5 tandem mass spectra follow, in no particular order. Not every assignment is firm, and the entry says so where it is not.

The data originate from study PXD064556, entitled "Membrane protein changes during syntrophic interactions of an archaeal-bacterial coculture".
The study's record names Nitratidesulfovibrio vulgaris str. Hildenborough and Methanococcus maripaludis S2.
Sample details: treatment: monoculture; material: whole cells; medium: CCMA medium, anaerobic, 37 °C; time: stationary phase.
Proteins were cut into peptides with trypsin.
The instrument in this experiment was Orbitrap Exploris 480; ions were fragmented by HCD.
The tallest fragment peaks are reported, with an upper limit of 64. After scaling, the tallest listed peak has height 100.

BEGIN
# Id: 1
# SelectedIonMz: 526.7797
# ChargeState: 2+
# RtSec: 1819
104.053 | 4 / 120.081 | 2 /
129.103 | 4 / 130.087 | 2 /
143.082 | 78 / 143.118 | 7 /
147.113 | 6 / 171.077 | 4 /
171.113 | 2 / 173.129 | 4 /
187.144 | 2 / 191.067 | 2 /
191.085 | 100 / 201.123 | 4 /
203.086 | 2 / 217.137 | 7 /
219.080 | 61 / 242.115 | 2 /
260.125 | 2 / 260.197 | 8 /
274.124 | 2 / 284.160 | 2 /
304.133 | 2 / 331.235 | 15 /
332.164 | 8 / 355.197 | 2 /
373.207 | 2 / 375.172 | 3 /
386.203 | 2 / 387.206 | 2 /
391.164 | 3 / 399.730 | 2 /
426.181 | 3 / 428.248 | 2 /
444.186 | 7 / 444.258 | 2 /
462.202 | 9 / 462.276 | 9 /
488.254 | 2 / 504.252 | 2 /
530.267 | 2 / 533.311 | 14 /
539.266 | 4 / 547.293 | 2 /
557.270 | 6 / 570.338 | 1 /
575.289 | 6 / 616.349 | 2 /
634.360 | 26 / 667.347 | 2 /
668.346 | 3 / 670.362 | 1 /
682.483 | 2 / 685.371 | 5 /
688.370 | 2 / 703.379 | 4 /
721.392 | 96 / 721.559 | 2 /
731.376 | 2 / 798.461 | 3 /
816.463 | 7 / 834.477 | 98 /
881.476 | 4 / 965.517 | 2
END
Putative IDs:
1. SMLSTAMALK | 99%
PTMs: none; Theoretical neutral mass: 1051.5406 Da; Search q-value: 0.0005; Protein match: Methyl-coenzyme M reductase subunit beta (mcrB, Q6LWZ9); Location: 130-139
Ions assigned: [(147.113, "y1"), (260.197, "y2"), (331.235, "y3"), (462.276, "y4"), (533.311, "y5"), (634.360, "y6"), (721.392, "y7"), (834.477, "y8"), (965.517, "y9"), (219.080, "b2"), (332.164, "b3"), (129.103, "y1-H2O"), (130.087, "y1-NH3"), (616.349, "y6-H2O"), (703.379, "y7-H2O"), (816.463, "y8-H2O"), (191.085, "a2"), (173.129, "int(LS-CO)"), (201.123, "int(LS)"), (203.086, "int(AM)"), (242.115, "int(STA-H2O)"), (260.125, "int(STA)"), (274.124, "int(AMA)"), (304.133, "int(TAM)"), (373.207, "int(LSTA)"), (375.172, "int(TAMA)"), (387.206, "int(AMAL)"), (391.164, "int(STAM)"), (104.053, "immonium M")]

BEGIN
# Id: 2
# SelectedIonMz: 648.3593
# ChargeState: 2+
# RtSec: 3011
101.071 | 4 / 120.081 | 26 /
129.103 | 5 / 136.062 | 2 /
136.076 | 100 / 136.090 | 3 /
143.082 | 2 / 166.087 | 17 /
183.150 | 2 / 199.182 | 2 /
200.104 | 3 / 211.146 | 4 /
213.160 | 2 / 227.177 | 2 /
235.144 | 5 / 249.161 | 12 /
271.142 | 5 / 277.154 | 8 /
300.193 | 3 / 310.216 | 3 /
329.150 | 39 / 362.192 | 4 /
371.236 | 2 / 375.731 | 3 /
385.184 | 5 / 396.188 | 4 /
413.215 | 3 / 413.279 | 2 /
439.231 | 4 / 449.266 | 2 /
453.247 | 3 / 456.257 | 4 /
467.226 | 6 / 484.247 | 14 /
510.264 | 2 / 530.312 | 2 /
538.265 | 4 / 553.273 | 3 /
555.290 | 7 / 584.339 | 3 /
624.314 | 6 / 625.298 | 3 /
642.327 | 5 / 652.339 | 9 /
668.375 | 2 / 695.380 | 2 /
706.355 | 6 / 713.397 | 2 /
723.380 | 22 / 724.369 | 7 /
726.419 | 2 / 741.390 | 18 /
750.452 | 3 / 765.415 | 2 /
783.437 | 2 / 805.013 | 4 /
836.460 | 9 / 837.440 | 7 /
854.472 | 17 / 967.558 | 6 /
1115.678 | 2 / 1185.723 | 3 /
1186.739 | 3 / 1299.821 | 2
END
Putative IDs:
1. AAQNVASVILYF | 99%
PTMs: none; Theoretical neutral mass: 1294.6921 Da; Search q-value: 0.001; Protein match: Methyl-coenzyme M reductase subunit beta (mcrB, Q6LWZ9); Location: 323-334
Ions assigned: [(166.087, "y1"), (329.150, "y2"), (143.082, "b2"), (271.142, "b3"), (385.184, "b4"), (484.247, "b5"), (555.290, "b6"), (642.327, "b7"), (741.390, "b8"), (854.472, "b9"), (967.558, "b10"), (467.226, "b5-NH3"), (538.265, "b6-NH3"), (624.314, "b7-H2O"), (625.298, "b7-NH3"), (723.380, "b8-H2O"), (724.369, "b8-NH3"), (836.460, "b9-H2O"), (837.440, "b9-NH3"), (456.257, "a5"), (713.397, "a8"), (199.182, "int(IL-CO)"), (200.104, "int(AQ)"), (213.160, "int(VI)"), (227.177, "int(IL)"), (249.161, "int(LY-CO)"), (277.154, "int(LY)"), (300.193, "int(SVI)"), (413.215, "int(AQNV)"), (413.279, "int(SVIL)"), (101.071, "immonium Q"), (120.081, "immonium F"), (136.076, "immonium Y")]

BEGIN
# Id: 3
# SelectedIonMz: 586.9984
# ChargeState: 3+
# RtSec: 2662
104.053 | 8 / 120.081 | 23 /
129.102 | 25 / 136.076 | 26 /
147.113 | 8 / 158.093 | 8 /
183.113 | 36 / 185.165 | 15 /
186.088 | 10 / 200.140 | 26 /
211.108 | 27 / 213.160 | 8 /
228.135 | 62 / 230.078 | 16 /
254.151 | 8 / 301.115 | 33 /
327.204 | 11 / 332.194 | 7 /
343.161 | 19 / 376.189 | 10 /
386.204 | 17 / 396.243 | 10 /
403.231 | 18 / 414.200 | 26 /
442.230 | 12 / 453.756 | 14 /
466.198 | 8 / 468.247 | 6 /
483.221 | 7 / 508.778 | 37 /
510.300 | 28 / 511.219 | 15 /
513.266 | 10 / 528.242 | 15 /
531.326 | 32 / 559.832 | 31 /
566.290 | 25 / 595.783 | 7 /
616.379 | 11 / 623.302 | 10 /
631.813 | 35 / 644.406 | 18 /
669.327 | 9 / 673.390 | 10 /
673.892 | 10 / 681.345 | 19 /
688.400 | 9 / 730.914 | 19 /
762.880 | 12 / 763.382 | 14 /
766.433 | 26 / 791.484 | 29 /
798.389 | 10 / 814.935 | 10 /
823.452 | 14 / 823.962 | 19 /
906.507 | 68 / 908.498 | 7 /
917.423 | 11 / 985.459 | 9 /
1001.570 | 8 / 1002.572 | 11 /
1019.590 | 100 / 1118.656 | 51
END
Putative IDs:
1. LNADNLVIDFIKANAK | 99%
PTMs: none; Theoretical neutral mass: 1757.9676 Da; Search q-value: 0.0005; Protein match: Methyl-coenzyme M reductase subunit beta (mcrB, Q6LWZ9); Location: 246-261
Ions assigned: [(147.113, "y1"), (332.194, "y3"), (403.231, "y4"), (531.326, "y5"), (644.406, "y6"), (791.484, "y7"), (396.243, "y7++"), (906.507, "y8"), (453.756, "y8++"), (1019.590, "y9"), (510.300, "y9++"), (1118.656, "y10"), (559.832, "y10++"), (616.379, "y11++"), (673.390, "y12++"), (730.914, "y13++"), (766.433, "y14++"), (823.452, "y15++"), (228.135, "b2"), (414.200, "b4"), (528.242, "b5"), (129.102, "y1-H2O"), (386.204, "y4-NH3"), (1002.572, "y9-NH3"), (814.935, "y15-NH3++"), (211.108, "b2-NH3"), (511.219, "b5-NH3"), (200.140, "a2"), (158.093, "int(NA-CO)"), (185.165, "int(LV-CO)"), (186.088, "int(NA)"), (213.160, "int(LV)"), (230.078, "int(DN)"), (301.115, "int(NAD)"), (327.204, "int(NLV)"), (343.161, "int(DNL)"), (376.189, "int(IDF)"), (442.230, "int(DNLV)"), (120.081, "immonium F"), (673.892, "y12++ isotope")]

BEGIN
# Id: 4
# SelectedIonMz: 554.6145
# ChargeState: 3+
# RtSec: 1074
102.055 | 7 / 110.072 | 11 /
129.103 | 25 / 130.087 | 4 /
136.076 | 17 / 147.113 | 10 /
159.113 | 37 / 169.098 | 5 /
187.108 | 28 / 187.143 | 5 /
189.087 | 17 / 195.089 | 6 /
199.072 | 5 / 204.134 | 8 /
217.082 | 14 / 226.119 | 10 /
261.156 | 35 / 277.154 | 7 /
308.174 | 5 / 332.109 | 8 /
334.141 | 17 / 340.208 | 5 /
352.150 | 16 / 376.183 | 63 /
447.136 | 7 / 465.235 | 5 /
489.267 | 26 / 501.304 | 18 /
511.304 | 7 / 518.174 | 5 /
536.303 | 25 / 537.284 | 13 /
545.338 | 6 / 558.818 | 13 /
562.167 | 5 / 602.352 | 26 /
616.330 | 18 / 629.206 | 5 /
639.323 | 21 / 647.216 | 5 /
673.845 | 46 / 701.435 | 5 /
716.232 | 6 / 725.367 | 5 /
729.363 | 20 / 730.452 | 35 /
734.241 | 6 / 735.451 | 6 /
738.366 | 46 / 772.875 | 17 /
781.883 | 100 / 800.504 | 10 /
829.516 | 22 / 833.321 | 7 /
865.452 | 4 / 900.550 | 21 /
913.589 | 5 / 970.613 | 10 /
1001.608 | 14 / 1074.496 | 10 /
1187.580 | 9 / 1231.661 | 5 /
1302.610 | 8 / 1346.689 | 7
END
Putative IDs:
1. VSEDDDTAVKIIN(+0.98)GGK | 50%
2. VSEDDDTAVKLIN(+0.98)GGK | 50%
The I/L forms fit the peaks equally well.
Ions assigned for the first candidate: [(147.113, "y1"), (204.134, "y2"), (261.156, "y3"), (376.183, "y4"), (489.267, "y5"), (602.352, "y6"), (730.452, "y7"), (829.516, "y8"), (900.550, "y9"), (1001.608, "y10"), (501.304, "y10++"), (558.818, "y11++"), (1231.661, "y12"), (616.330, "y12++"), (1346.689, "y13"), (673.845, "y13++"), (738.366, "y14++"), (781.883, "y15++"), (187.108, "b2"), (833.321, "b8"), (129.103, "y1-H2O"), (130.087, "y1-NH3"), (729.363, "y14-H2O++"), (772.875, "y15-H2O++"), (169.098, "b2-H2O"), (159.113, "a2"), (189.087, "int(SE-CO)"), (199.072, "int(SE-H2O)"), (217.082, "int(SE)"), (332.109, "int(SED)"), (447.136, "int(SEDD)"), (102.055, "immonium E")]

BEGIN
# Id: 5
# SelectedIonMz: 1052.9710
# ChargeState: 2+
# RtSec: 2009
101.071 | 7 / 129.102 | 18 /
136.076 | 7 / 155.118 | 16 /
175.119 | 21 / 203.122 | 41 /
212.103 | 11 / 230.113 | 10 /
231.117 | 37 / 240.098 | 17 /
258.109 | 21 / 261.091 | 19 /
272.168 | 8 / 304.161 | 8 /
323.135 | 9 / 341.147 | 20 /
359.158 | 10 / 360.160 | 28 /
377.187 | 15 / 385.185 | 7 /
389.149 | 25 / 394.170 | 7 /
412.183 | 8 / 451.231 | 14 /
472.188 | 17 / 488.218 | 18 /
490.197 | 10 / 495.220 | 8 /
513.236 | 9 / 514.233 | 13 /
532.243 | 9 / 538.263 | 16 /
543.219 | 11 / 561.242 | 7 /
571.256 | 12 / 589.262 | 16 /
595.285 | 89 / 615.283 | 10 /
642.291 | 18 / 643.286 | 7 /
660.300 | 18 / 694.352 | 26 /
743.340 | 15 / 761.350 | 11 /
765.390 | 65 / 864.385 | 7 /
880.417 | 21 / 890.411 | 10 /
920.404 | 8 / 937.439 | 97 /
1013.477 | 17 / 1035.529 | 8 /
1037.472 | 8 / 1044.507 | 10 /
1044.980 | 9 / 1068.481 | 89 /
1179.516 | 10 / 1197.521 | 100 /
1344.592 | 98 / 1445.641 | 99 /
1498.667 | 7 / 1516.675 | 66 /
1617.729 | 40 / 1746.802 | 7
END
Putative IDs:
1. VMEQTATFEMGDAVGSFER | 99%
PTMs: none; Theoretical neutral mass: 2103.9241 Da; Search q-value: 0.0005; Protein match: Methyl-coenzyme M reductase subunit beta (mcrB, Q6LWZ9); Location: 217-235
Ions assigned: [(175.119, "y1"), (304.161, "y2"), (451.231, "y3"), (538.263, "y4"), (595.285, "y5"), (694.352, "y6"), (765.390, "y7"), (880.417, "y8"), (937.439, "y9"), (1068.481, "y10"), (1197.521, "y11"), (1344.592, "y12"), (1445.641, "y13"), (1516.675, "y14"), (1617.729, "y15"), (231.117, "b2"), (360.160, "b3"), (488.218, "b4"), (589.262, "b5"), (660.300, "b6"), (761.350, "b7"), (1037.472, "b9"), (920.404, "y9-NH3"), (1179.516, "y11-H2O"), (1498.667, "y14-H2O"), (864.385, "y16-H2O++"), (571.256, "b5-H2O"), (642.291, "b6-H2O"), (743.340, "b7-H2O"), (890.411, "b8-H2O"), (203.122, "a2"), (212.103, "int(QT-H2O)"), (230.113, "int(QT)"), (240.098, "int(EQ-H2O)"), (258.109, "int(EQ)"), (261.091, "int(ME)"), (341.147, "int(EQT-H2O)"), (359.158, "int(EQT)"), (389.149, "int(MEQ)"), (490.197, "int(MEQT)"), (101.071, "immonium Q")]